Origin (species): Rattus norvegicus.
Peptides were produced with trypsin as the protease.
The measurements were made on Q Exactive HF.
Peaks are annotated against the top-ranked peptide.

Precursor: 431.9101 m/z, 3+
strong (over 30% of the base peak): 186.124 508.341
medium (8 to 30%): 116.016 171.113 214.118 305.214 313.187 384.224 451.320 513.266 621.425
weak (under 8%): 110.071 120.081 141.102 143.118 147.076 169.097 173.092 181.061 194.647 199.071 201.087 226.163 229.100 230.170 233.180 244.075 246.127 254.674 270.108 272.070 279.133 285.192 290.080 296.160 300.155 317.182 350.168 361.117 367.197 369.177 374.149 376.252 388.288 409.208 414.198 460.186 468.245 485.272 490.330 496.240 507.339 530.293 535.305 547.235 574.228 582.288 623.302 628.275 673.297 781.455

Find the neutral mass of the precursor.
That works out to 1292.708 Da: (m/z − 1.00728) × 3.

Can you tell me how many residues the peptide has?
The peptide is 9 residues long.

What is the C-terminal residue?
That is lysine (K).

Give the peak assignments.
451.32 = y1, 226.16 = y1++, 508.34 = y2, 254.67 = y2++, 621.43 = y3, 781.46 = y4, 214.12 = b2, 313.19 = b3, 384.22 = b4, 513.27 = b5, 673.30 = b6, 490.33 = y2-H2O, 296.16 = b3-NH3, 367.20 = b4-NH3, 496.24 = b5-NH3, 186.12 = a2, 285.19 = a3, 485.27 = a5, 143.12 = int. VA-CO, 171.11 = int. VA, 173.09 = int. AE-CO, 201.09 = int. AE, 272.07 = int. EC(+57.02)-H2O, 290.08 = int. EC(+57.02), 300.16 = int. VAE, 361.12 = int. AEC(+57.02), 460.19 = int. VAEC(+57.02), 305.21 = cleaved tag

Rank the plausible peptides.
  NVVAEC(+57.02)LGK(+304.21): confident

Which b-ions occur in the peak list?
b2, b3, b4, b5 and b6.

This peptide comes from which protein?
Cullin-associated NEDD8-dissociated protein 1 (Cand1, P97536), residues 949 to 957.

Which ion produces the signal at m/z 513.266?
What appears at m/z 513.266 is b5, namely the first 5 residues (NVVAE), charge 1+.